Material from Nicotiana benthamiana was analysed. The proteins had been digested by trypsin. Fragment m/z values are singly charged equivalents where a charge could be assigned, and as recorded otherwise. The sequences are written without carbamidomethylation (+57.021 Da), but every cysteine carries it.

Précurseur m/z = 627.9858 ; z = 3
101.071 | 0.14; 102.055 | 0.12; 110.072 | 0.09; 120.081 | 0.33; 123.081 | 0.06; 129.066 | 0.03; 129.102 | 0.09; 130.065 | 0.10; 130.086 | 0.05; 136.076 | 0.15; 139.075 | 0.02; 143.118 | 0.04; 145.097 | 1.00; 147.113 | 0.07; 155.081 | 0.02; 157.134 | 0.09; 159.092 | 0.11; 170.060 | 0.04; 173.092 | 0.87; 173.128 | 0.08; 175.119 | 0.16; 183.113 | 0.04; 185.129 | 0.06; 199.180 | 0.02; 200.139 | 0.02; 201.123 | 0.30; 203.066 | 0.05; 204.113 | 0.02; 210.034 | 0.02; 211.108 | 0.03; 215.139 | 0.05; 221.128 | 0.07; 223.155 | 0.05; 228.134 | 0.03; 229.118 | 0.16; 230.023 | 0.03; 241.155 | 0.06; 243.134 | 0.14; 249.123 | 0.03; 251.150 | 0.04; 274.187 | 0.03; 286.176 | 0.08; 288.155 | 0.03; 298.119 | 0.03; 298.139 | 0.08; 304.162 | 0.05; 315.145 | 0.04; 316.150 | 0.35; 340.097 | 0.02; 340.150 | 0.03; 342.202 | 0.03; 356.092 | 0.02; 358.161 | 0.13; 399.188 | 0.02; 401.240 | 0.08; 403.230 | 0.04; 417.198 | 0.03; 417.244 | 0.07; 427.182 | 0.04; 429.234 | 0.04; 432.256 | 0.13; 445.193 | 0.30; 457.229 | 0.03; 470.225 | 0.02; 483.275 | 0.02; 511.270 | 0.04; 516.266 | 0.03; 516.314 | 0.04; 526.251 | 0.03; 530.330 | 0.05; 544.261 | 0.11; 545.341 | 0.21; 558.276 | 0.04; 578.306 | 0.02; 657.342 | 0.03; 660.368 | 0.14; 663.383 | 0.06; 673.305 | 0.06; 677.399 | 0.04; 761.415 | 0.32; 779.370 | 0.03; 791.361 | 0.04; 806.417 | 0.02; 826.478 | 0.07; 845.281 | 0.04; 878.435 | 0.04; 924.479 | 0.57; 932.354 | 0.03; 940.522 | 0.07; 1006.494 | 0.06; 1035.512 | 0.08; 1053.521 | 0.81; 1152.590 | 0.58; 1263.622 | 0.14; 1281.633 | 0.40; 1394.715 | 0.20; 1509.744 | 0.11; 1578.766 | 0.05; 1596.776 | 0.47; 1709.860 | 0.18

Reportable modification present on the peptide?
Nope.

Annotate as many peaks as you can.
mz,ion
175.119,y1
304.162,y2
432.256,y3
545.341,y4
660.368,y5
761.415,y6
924.479,y7
1053.521,y8
1152.590,y9
1281.633,y10
1394.715,y11
1509.744,y12
1596.776,y13
1709.860,y14
173.092,b2
286.176,b3
1035.512,y8-H2O
1263.622,y10-H2O
155.081,b2-H2O
470.225,b5-H2O
145.097,a2
157.134,int. AI-CO
173.128,int. IS-CO
183.113,int. IS-H2O
185.129,int. AI
201.123,int. IS
203.066,int. SD
215.139,int. IE-CO
229.118,int. DI
243.134,int. IE
298.139,int. ISD-H2O
316.150,int. ISD
340.150,int. DIE-H2O
342.202,int. IEV
358.161,int. DIE
429.234,int. ISDI
445.193,int. SDIE
457.229,int. DIEV
102.055,immonium E
136.076,immonium Y

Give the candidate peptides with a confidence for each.
TAISDIEVEYTDIKER
ID confidence: 99%
Also possible: none found

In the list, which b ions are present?
b2 and b3.

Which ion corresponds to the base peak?
At m/z 145.097 the ion is a2, which denotes the first 2 residues (TA), charge 1+, minus CO.